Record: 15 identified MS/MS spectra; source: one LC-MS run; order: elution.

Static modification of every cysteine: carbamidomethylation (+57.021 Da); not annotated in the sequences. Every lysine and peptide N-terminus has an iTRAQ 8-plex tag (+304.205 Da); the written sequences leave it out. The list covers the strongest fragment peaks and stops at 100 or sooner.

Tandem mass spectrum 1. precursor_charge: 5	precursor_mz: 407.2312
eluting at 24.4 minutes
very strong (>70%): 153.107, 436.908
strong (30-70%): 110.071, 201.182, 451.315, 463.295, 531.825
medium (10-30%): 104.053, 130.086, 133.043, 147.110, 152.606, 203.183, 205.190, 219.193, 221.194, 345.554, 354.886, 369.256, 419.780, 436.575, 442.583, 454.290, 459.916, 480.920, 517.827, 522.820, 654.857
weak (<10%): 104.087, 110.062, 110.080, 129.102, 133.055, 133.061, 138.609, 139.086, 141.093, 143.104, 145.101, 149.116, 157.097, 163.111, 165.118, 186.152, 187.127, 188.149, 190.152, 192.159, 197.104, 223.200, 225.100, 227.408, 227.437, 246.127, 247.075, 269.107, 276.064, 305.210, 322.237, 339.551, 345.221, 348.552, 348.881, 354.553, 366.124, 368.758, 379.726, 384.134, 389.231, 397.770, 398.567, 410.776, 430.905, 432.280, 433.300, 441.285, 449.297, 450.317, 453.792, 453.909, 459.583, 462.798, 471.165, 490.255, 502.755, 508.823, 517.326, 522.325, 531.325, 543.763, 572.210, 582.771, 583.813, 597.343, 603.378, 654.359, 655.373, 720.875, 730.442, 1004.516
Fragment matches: 451.315: y1, 369.256: b1 2+, 419.780: b2 2+, 463.295: b3 2+, 531.825: b4 2+, 354.886: b4 3+, 597.343: b5 2+, 398.567: b5 3+, 654.857: b6 2+, 436.908: b6 3+, 490.255: b7 3+, 410.776: b2-H2O 2+, 454.290: b3-H2O 2+, 522.820: b4-H2O 2+, 471.165: internal SHMD, 104.053: immonium M, 110.071: immonium H, 133.043: immonium C(cam), 305.210: cleaved tag
Best candidate: KTSHMDCIK
Confidence: 95%
Explained intensity: 43%; Neutral mass: 2031.120 Da

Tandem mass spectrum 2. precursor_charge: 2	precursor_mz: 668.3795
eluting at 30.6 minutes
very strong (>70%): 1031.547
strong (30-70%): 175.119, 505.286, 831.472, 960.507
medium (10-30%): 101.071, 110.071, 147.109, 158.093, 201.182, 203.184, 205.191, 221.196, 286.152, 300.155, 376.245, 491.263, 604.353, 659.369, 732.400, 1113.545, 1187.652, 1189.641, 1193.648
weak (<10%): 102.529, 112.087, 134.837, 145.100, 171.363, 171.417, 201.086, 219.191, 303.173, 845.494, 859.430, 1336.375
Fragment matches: 175.119: y1, 303.173: y2, 491.263: y4, 732.400: y6, 831.472: y7, 960.507: y8, 376.245: b1, 505.286: b2, 604.353: b3, 845.494: b5, 158.093: y1-NH3, 286.152: y2-NH3, 659.369: p-H2O 2+, 101.071: immonium Q, 112.087: immonium R-NH3
Best candidate: AEVLQSTQR
Confidence: 99%
Explained intensity: 45%; Neutral mass: 1334.744 Da

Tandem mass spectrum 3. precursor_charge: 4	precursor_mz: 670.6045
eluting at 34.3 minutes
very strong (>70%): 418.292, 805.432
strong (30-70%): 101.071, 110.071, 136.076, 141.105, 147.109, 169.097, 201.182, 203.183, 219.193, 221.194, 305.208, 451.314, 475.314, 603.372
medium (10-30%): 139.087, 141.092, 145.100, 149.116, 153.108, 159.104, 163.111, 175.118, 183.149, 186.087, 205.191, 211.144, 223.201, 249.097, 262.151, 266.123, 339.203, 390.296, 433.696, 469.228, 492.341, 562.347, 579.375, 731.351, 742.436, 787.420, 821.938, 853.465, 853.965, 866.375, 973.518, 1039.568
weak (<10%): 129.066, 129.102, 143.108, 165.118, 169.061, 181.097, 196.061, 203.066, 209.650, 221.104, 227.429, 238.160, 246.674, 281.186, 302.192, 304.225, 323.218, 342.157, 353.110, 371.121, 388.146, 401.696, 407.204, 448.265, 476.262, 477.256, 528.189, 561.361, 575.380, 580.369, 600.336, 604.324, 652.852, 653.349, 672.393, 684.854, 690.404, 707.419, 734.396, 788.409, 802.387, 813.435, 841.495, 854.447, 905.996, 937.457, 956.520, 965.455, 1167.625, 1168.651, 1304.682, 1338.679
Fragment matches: 451.314: y1, 579.375: y2, 742.436: y3, 841.495: y4, 956.520: y5, 418.292: b1, 475.314: b2, 603.372: b3, 690.404: b4, 805.432: b5, 973.518: b7, 561.361: y2-H2O, 562.347: y2-NH3, 1039.568: y6-CH4SO, 1167.625: y7-CH4SO, 1304.682: y8-CH4SO, 672.393: b4-H2O, 787.420: b5-H2O, 788.409: b5-NH3, 390.296: a1, 575.380: a3, 339.203: internal PLQ, 388.146: internal GQSD, 476.262: internal PLQH, 101.071: immonium Q, 110.071: immonium H, 136.076: immonium Y, 305.208: cleaved tag
Best candidate: LGQSDPAPLQHQM(ox)DVYQK
Confidence: 99%
Explained intensity: 45%; Neutral mass: 2678.389 Da

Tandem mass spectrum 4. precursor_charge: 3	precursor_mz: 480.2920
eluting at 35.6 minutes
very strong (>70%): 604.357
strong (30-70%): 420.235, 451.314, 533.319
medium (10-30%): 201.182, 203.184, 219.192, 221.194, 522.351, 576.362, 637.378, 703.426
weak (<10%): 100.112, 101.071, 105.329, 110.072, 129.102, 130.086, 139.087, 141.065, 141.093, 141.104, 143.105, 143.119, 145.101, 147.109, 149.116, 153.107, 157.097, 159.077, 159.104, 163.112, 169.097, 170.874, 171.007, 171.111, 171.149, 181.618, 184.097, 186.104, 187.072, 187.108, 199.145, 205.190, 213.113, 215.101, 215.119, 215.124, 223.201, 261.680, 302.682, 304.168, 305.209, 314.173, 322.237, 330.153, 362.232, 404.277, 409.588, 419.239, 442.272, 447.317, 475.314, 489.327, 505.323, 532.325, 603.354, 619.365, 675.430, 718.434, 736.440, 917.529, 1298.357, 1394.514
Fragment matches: 451.314: y1, 522.351: y2, 261.680: y2 2+, 637.378: y3, 736.440: y4, 420.235: b1, 533.319: b2, 604.357: b3, 703.426: b4, 917.529: b6, 619.365: y3-H2O, 718.434: y4-H2O, 505.323: a2, 576.362: a3, 675.430: a4, 159.077: internal DA-CO, 171.111: internal AV, 171.149: internal VV-CO, 187.072: internal DA, 187.108: internal VD-CO, 199.145: internal VV, 215.101: internal VD, 305.209: cleaved tag
Best candidate: DLAVVDAK
Confidence: 99%
Explained intensity: 70%; Neutral mass: 1437.854 Da

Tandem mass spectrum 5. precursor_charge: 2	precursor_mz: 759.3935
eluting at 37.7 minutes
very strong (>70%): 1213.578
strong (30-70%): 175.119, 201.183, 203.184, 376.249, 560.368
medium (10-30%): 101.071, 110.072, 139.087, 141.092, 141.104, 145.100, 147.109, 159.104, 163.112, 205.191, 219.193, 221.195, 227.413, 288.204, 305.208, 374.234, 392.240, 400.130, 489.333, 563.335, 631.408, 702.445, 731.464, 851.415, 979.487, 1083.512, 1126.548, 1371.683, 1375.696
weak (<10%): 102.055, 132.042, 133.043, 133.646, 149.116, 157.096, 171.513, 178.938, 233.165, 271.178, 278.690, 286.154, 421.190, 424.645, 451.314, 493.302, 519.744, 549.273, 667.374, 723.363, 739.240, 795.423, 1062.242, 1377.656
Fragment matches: 175.119: y1, 288.204: y2, 563.335: y5, 723.363: y6, 851.415: y7, 979.487: y8, 1126.548: y9, 392.240: b1, 667.374: b3, 795.423: b4, 1083.512: b7, 271.178: y2-NH3, 1213.578: b8-NH3, 101.071: immonium Q, 133.043: immonium C(cam)
Best candidate: SFQQCAGFIR
Confidence: 99%
Explained intensity: 34%; Neutral mass: 1516.772 Da

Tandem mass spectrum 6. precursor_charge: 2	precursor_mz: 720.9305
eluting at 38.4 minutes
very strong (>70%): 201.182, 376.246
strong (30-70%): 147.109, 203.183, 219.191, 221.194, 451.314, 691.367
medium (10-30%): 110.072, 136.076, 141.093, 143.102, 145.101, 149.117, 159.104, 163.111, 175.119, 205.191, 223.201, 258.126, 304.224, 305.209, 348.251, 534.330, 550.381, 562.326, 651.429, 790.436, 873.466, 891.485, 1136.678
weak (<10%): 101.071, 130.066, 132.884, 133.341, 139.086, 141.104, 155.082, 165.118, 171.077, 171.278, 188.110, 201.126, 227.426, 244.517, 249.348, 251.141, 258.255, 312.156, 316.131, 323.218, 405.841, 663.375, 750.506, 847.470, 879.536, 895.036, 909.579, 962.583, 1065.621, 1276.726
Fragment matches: 451.314: y1, 550.381: y2, 651.429: y3, 750.506: y4, 879.536: y5, 1065.621: y6, 376.246: b1, 562.326: b2, 691.367: b3, 790.436: b4, 891.485: b5, 873.466: b5-H2O, 348.251: a1, 534.330: a2, 663.375: a3, 305.209: cleaved tag
Best candidate: AWEVTVK
Confidence: 99%
Explained intensity: 40%; Neutral mass: 1439.846 Da

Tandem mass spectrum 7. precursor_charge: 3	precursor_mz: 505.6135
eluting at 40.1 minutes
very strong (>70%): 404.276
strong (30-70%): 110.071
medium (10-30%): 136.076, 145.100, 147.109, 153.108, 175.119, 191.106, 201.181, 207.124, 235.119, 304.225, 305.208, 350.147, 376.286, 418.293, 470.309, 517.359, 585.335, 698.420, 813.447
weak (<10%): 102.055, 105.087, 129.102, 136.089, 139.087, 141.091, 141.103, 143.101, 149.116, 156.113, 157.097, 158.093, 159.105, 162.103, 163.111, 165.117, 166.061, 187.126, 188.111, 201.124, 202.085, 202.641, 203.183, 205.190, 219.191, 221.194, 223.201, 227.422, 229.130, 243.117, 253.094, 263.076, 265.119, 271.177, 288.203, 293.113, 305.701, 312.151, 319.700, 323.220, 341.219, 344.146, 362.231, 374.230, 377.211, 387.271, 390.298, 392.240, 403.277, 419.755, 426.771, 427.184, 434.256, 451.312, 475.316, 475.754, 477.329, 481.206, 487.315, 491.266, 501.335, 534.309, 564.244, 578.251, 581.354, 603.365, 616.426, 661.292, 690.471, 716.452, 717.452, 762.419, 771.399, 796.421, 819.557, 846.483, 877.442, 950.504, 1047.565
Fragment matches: 175.119: y1, 288.203: y2, 387.271: y3, 534.309: y4, 762.419: y6, 877.442: y7, 404.276: b1, 501.335: b2, 319.700: b3 2+, 377.211: b4 2+, 491.266: b6 2+, 158.093: y1-NH3, 271.177: y2-NH3, 470.309: y4-CH4SO, 585.335: y5-CH4SO, 698.420: y6-CH4SO, 813.447: y7-CH4SO, 950.504: y8-CH4SO, 376.286: a1, 344.146: internal DLD, 350.147: internal PHD, 481.206: internal HDLD, 110.071: immonium H
Best candidate: VPHDLDM(ox)VLR
Confidence: 99%
Explained intensity: 42%; Neutral mass: 1513.819 Da

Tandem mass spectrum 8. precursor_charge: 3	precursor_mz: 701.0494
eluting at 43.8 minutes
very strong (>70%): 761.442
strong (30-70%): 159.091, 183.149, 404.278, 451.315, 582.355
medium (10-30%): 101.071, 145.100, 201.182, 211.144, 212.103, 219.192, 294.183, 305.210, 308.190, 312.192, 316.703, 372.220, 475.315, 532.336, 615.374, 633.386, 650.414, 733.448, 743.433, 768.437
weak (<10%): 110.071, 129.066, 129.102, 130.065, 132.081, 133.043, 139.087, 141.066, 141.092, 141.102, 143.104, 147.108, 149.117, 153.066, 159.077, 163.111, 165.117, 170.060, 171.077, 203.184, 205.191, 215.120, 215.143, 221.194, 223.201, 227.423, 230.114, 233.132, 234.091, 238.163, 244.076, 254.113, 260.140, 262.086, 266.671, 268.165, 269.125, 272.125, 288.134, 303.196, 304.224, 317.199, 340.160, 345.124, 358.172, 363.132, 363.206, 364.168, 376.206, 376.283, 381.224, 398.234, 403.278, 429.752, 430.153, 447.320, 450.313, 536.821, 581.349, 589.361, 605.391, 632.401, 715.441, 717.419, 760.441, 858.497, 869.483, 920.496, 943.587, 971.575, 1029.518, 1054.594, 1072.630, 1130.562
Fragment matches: 451.315: y1, 582.355: y2, 768.437: y3, 869.483: y4, 1029.518: y5, 1130.562: y6, 404.278: b1, 475.315: b2, 532.336: b3, 633.386: b4, 761.442: b5, 858.497: b6, 971.575: b7, 1072.630: b8, 376.206: y3-NH3 2+, 615.374: b4-H2O, 743.433: b5-H2O, 376.283: a1, 447.320: a2, 605.391: a4, 733.448: a5, 943.587: a7, 129.066: internal AG, 141.066: internal GT-H2O, 159.077: internal GT, 183.149: internal PI-CO, 211.144: internal PI, 212.103: internal TQ-H2O, 230.114: internal TQ, 234.091: internal TC-CO, 244.076: internal TC-H2O, 260.140: internal TW-CO, 262.086: internal TC, 288.134: internal TW, 312.192: internal PIT, 345.124: internal TCT-H2O, 358.172: internal AGTQ, 363.132: internal TCT, 101.071: immonium Q, 133.043: immonium C(cam), 159.091: immonium W, 305.210: cleaved tag
Best candidate: VAGTQPITCTWMK
Confidence: 99%
Explained intensity: 67%; Neutral mass: 2100.126 Da

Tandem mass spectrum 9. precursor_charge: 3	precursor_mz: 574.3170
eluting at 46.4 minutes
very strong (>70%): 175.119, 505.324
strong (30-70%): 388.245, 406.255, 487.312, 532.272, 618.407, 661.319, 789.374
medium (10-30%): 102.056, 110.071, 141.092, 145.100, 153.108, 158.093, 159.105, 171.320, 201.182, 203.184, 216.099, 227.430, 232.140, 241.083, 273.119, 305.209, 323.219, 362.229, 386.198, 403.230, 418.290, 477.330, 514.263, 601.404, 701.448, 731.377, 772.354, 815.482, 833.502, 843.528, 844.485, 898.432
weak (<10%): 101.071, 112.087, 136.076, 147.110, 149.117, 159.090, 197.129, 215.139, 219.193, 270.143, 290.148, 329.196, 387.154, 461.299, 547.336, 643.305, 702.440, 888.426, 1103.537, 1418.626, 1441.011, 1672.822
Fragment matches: 175.119: y1, 290.148: y2, 403.230: y3, 532.272: y4, 661.319: y5, 789.374: y6, 888.426: y7, 1103.537: y9, 406.255: b1, 505.324: b2, 618.407: b3, 833.502: b5, 158.093: y1-NH3, 273.119: y2-NH3, 386.198: y3-NH3, 514.263: y4-H2O, 643.305: y5-H2O, 772.354: y6-NH3, 487.312: b2-H2O, 701.448: b4-H2O, 815.482: b5-H2O, 477.330: a2, 197.129: internal LT-H2O, 215.139: internal LT, 216.099: internal TN, 387.154: internal QEE, 101.071: immonium Q, 102.056: immonium E, 112.087: immonium R-NH3
Best candidate: TVLTNVQEELDR
Confidence: 99%
Explained intensity: 61%; Neutral mass: 1719.929 Da

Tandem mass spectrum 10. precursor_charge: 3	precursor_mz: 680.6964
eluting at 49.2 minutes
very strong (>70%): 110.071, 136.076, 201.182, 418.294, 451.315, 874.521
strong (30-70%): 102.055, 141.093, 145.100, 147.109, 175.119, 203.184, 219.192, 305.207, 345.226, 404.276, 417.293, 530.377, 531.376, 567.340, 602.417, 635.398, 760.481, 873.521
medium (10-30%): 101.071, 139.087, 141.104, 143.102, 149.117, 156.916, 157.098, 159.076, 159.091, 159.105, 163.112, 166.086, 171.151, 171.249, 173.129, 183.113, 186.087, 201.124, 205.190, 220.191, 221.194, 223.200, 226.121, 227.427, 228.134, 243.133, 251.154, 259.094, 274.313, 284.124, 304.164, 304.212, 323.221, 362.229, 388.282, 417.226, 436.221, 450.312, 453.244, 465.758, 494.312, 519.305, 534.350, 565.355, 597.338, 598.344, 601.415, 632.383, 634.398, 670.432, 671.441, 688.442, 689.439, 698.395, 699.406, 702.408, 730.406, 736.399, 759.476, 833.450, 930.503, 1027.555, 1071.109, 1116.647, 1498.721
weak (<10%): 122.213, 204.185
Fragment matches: 175.119: y1, 345.226: y3, 736.399: y6, 833.450: y7, 417.226: y7 2+, 930.503: y8, 465.758: y8 2+, 1027.555: y9, 404.276: b1, 567.340: b2, 730.406: b3, 702.408: a3, 136.076: immonium Y
Best candidate: VYYPADPPPYIDGIR
Confidence: 99%
Explained intensity: 18%; Neutral mass: 2039.067 Da

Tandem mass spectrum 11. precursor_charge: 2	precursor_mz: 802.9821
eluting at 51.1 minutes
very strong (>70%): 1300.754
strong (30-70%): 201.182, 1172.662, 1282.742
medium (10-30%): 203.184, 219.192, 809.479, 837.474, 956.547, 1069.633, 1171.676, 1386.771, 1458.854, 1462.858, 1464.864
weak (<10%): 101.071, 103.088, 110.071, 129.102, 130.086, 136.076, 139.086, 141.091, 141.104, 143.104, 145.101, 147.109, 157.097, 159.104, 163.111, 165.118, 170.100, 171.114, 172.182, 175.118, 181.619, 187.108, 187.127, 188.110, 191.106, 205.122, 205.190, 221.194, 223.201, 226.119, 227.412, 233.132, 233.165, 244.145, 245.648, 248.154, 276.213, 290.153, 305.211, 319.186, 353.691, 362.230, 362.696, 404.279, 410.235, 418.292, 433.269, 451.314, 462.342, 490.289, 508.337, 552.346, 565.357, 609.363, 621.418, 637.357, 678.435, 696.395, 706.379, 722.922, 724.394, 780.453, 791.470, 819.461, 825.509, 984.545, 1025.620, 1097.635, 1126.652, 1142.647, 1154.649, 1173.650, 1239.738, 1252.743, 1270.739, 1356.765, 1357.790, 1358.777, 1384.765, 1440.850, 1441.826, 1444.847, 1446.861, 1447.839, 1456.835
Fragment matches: 451.314: y1, 508.337: y2, 621.418: y3, 825.509: y5, 565.357: b2, 780.453: b4, 837.474: b5, 984.545: b6, 1097.635: b7, 1154.649: b8, 819.461: b5-H2O, 809.479: a5, 956.547: a6, 1069.633: a7, 1126.652: a8, 305.211: cleaved tag
Best candidate: FLTNGFLGK
Confidence: 90%
Explained intensity: 18%; Neutral mass: 1603.950 Da

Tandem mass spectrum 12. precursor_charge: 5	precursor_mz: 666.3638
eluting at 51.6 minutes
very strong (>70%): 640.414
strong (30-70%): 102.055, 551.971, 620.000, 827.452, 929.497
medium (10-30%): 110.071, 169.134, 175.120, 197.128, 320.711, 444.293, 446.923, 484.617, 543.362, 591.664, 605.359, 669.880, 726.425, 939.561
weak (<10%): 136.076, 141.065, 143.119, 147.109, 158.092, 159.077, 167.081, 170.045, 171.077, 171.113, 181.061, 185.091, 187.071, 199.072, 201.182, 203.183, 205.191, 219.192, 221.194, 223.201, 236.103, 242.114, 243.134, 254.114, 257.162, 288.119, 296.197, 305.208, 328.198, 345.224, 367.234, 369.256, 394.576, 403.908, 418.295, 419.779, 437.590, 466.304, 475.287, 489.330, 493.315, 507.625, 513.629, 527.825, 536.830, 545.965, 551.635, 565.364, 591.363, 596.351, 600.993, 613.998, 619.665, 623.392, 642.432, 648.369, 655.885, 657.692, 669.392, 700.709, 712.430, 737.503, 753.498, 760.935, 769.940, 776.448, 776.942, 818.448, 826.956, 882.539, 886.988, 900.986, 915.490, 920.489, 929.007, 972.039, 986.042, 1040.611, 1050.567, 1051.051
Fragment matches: 175.120: y1, 345.224: y3, 444.293: y4, 543.362: y5, 640.414: y6, 320.711: y6 2+, 753.498: y7, 882.539: y8, 939.561: y9, 1040.611: y10, 737.503: b1, 369.256: b1 2+, 419.779: b2 2+, 493.315: b3 2+, 536.830: b4 2+, 605.359: b5 2+, 403.908: b5 3+, 669.880: b6 2+, 446.923: b6 3+, 726.425: b7 2+, 484.617: b7 3+, 769.940: b8 2+, 513.629: b8 3+, 827.452: b9 2+, 551.971: b9 3+, 900.986: b10 2+, 600.993: b10 3+, 929.497: b11 2+, 620.000: b11 3+, 986.042: b12 2+, 657.692: b12 3+, 1050.567: b13 2+, 700.709: b13 3+, 158.092: y1-NH3, 257.162: y2-NH3, 328.198: y3-NH3, 623.392: y6-NH3, 1051.051: y20-H2O 2+, 527.825: b4-H2O 2+, 596.351: b5-H2O 2+, 760.935: b8-H2O 2+, 818.448: b9-H2O 2+, 920.489: b11-H2O 2+, 141.065: internal TG-H2O, 143.119: internal GL-CO, 159.077: internal TG, 169.134: internal PV-CO, 171.113: internal GL, 187.071: internal GE, 197.128: internal PV, 243.134: internal EL, 288.119: internal TGE, 296.197: internal PVV, 367.234: internal PVVA, 102.055: immonium E, 110.071: immonium H
Best candidate: KTFSHELSDFGLESTTGEIPVVAVR
Confidence: 99%
Explained intensity: 78%; Neutral mass: 3326.783 Da

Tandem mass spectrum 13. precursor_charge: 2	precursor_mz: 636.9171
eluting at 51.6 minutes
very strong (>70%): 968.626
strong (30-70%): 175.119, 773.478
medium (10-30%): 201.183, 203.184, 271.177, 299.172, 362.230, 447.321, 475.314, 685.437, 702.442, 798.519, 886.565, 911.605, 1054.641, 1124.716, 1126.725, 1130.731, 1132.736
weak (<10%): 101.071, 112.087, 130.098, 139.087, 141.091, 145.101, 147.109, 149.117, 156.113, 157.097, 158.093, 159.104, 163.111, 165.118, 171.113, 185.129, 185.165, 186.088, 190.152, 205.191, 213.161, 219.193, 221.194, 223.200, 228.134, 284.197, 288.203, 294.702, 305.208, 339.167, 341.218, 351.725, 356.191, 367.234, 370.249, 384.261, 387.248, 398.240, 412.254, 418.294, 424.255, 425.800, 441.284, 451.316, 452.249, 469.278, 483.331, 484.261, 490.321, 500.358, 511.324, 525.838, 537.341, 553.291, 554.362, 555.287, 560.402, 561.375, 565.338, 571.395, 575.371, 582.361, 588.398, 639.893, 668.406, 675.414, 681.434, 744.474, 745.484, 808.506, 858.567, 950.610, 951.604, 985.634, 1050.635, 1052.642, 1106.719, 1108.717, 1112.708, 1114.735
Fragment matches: 175.119: y1, 288.203: y2, 500.358: y4, 571.395: y5, 685.437: y6, 798.519: y7, 911.605: y8, 362.230: b1, 475.314: b2, 588.398: b3, 702.442: b4, 773.478: b5, 886.565: b6, 985.634: b7, 158.093: y1-NH3, 271.177: y2-NH3, 370.249: y3-NH3, 483.331: y4-NH3, 554.362: y5-NH3, 668.406: y6-NH3, 968.626: b7-NH3, 447.321: a2, 560.402: a3, 745.484: a5, 858.567: a6, 185.129: internal AI, 185.165: internal IV-CO, 186.088: internal NA, 213.161: internal IV, 228.134: internal LN, 284.197: internal AIV, 299.172: internal LNA, 341.218: internal LLN, 398.240: internal NAIV, 412.254: internal LLNA, 112.087: immonium R-NH3
Best candidate: GLLNAIVIR
Confidence: 99%
Explained intensity: 56%; Neutral mass: 1271.820 Da

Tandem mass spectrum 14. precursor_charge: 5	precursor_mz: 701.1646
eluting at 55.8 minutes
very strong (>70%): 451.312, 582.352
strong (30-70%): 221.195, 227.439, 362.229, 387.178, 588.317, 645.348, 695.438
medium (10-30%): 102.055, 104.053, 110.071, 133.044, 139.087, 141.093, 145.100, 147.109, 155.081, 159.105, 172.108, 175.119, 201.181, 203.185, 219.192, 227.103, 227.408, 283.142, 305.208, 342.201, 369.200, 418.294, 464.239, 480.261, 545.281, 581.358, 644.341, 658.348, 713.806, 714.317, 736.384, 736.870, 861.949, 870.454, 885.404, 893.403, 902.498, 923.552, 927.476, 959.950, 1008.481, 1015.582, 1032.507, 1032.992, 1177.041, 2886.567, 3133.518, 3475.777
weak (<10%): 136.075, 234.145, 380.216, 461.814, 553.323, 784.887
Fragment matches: 451.312: y1, 582.352: y2, 695.438: y3, 923.552: y5, 362.229: b1, 645.348: b4, 870.454: b6, 927.476: b7, 658.348: b11 2+, 736.384: b13 2+, 861.949: b16 2+, 1032.507: b19 2+, 1177.041: b21 2+, 342.201: internal ILD, 545.281: internal PPGHVG, 102.055: immonium E, 104.053: immonium M, 110.071: immonium H, 133.044: immonium C(cam)
Best candidate: GPEGPQGPPGHVGPPGPDECEILDIIMK
Confidence: 90%
Explained intensity: 41%; Neutral mass: 3500.787 Da

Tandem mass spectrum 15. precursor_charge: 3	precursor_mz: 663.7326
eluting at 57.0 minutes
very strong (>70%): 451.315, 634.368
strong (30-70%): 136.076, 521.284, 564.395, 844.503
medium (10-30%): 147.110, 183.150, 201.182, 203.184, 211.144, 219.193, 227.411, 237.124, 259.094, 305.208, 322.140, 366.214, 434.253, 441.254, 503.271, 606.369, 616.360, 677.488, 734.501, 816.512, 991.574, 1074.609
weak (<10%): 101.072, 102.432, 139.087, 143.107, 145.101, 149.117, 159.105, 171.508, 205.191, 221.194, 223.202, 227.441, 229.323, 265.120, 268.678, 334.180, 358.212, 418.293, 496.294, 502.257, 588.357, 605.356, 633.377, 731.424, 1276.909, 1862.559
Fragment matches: 451.315: y1, 564.395: y2, 677.488: y3, 734.501: y4, 434.253: b1, 521.284: b2, 634.368: b3, 731.424: b4, 844.503: b5, 991.574: b6, 503.271: b2-H2O, 616.360: b3-H2O, 1074.609: b7-H2O, 606.369: a3, 816.512: a5, 183.150: internal IP-CO, 211.144: internal IP, 322.140: internal TYG, 358.212: internal PLF, 136.076: immonium Y, 305.208: cleaved tag
Best candidate: ESIPLFTYGLIK
Confidence: 99%
Explained intensity: 68%; Neutral mass: 1988.176 Da

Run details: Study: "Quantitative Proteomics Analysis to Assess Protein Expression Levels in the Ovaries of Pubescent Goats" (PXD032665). The biological source of the sample is Capra hircus. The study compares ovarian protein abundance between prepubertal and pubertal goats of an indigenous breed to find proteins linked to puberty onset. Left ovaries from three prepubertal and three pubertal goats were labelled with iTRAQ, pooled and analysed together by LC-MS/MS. Digest: trypsin. Spectrometer: Q Exactive HF.